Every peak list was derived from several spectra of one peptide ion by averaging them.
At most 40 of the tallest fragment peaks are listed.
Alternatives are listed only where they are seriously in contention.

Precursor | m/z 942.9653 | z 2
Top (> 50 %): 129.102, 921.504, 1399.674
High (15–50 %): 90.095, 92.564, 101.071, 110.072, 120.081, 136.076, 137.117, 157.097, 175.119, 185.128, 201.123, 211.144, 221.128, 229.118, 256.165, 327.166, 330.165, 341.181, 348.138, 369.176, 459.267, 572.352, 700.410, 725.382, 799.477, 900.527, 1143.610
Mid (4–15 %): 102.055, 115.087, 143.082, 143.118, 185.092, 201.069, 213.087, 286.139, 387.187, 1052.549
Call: GVVETPCFMPVGTYGTVK
Certainty: 0.90
Also possible: none found
Mods: none
Matched intensity: 43%
Source protein: Queuine tRNA-ribosyltransferase (tgt, P0A847)
Species: Escherichia coli
Order taken from the database: G1-V2, E4-T5, P6-F8, P10-V11, G12-K18
Peak annotations: 725.382 = y7; 921.504 = y9; 1052.549 = y10; 1399.674 = y13; 157.097 = b2; 256.165 = b3; 129.102 = a2; 330.165 = int. VET; 348.138 = int. PCF; 102.055 = imm. E; 120.081 = imm. F; 136.076 = imm. Y

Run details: The sample was obtained from Escherichia coli. Fragmented by HCD.